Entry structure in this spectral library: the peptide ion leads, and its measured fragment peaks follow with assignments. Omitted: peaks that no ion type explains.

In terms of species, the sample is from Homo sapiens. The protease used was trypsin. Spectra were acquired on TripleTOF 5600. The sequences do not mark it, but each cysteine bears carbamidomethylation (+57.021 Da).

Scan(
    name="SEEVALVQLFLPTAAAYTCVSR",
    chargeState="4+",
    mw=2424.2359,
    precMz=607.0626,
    mzs=[120.079,217.082,346.126,361.226,384.182,445.194,516.223,521.252,611.313,622.289,629.307,785.370,838.393,909.443,927.437,951.525,998.473,1099.528,1196.590],
    intensities=[725,483,322,325,322,366,709,1000,483,799,813,725,345,243,644,322,784,402,506],
    ion=["imm. F","b2+","b3+","y3+","y6-H2O++","b4+","b5+","y4+","b6-H2O+","y5+","b6+","y6+","y7-H2O+","y8-H2O+","y8+","b9-H2O+","y9+","y10+","y11+"]
)
Chance of being right: 0.99